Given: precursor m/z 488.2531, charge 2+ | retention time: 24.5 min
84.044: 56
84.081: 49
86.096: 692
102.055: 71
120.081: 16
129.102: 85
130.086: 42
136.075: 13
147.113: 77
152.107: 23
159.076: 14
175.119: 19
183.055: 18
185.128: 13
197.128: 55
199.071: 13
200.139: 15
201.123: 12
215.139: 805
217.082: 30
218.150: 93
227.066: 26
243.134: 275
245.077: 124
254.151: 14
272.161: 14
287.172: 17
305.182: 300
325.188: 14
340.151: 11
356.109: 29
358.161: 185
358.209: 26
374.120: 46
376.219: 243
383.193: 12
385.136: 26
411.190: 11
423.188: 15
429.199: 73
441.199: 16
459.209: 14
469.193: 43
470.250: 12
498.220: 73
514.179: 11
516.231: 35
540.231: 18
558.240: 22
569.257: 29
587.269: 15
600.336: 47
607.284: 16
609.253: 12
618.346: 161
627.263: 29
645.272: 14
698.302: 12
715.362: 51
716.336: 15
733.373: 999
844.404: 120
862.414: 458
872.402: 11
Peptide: LEDELASAK (99%)
Mods: none | Mass error: -0.4 ppm | Matched intensity: 90% | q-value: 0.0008 | Protein's organism: Pisum sativum | Measured neutral mass: 974.492 Da | Order taken from the database: E4-L5
Annotation: 147.11 (y1), 218.15 (y2), 305.18 (y3), 376.22 (y4), 618.35 (y6), 733.37 (y7), 862.41 (y8), 243.13 (b2), 358.16 (b3), 129.10 (y1-18), 130.09 (y1-17), 200.14 (y2-18), 201.12 (y2-17), 287.17 (y3-18), 358.21 (y4-18), 600.34 (y6-18), 715.36 (y7-18), 844.40 (y8-18), 340.15 (b3-18), 469.19 (b4-18), 215.14 (a2), 159.08 (int. AS), 185.13 (int. LA), 217.08 (int. ED-28), 227.07 (int. ED-18), 245.08 (int. ED), 254.15 (int. LAS-18), 272.16 (int. LAS), 356.11 (int. EDE-18), 374.12 (int. EDE), 429.20 (int. DELA), 84.04 (immonium E-18), 84.08 (immonium K-17), 86.10 (immonium L/I), 102.06 (immonium E)

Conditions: Organism: Lathyrus oleraceus. Recorded for this sample: material: chloroplast membrane fraction; extract: sucrose gradient membrane fraction, in-gel tryptic digest. Cleavage enzyme: trypsin. The experiment used Orbitrap Eclipse as its mass spectrometer.